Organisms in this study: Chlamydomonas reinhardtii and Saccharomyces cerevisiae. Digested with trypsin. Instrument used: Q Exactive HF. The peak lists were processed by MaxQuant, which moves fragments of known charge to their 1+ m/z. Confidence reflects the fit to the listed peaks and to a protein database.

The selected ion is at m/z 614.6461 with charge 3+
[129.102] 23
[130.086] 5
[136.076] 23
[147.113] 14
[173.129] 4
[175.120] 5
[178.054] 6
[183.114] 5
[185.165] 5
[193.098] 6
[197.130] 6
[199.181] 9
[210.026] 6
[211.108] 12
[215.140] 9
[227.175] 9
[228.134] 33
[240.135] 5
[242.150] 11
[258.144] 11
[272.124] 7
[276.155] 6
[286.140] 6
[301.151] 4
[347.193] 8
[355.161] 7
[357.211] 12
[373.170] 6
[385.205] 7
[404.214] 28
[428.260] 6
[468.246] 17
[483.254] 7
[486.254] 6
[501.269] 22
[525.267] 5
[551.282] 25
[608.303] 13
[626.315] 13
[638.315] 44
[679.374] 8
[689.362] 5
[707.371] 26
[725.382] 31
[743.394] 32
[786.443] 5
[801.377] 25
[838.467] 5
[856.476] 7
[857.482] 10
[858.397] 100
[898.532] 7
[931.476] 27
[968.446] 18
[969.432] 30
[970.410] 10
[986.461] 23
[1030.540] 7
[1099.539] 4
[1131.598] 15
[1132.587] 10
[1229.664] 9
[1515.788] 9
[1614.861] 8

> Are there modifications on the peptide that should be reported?
No, nothing to report.

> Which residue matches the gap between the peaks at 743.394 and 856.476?
A gap of 113.082 fits leucine or isoleucine (L/I), residue mass 113.084.

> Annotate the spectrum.
147.113 [y1 +K], 276.155 [y2 +E], 347.193 [y3 +A], 404.214 [y4 +G], 551.282 [y5 +F], 638.315 [y6 +S], 801.377 [y7 +Y], 858.397 [y8 +G], 986.461 [y9 +Q], 1099.539 [y10 +L], 486.254 [b4], 743.394 [b7 +GTV], 856.476 [b8 +L], 129.102 [y1-H2O], 130.086 [y1-NH3], 258.144 [y2-H2O], 968.446 [y9-H2O], 969.432 [y9-NH3], 468.246 [b4-H2O], 525.267 [b5-H2O], 626.315 [b6-H2O], 725.382 [b7-H2O], 838.467 [b8-H2O], 215.140 [a2], 242.150 [internal-LQ], 301.151 [internal-KDG], 357.211 [internal-LKD], 373.170 [internal-DGTV], 136.076 [immonium Y]

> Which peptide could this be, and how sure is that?
1. ELKDGTVLQGYSFGAEK: very strong, 99%

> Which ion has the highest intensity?
The peak at m/z 858.397 is the ion y8, which here means the last 8 residues (GYSFGAEK), charge 1+.

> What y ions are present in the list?
y1, y2, y3, y4, y5, y6, y7, y8, y9 and y10.

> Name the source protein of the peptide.
Multifunctional protein URA2 (URA2, P07259, Saccharomyces cerevisiae), residues 25 to 41.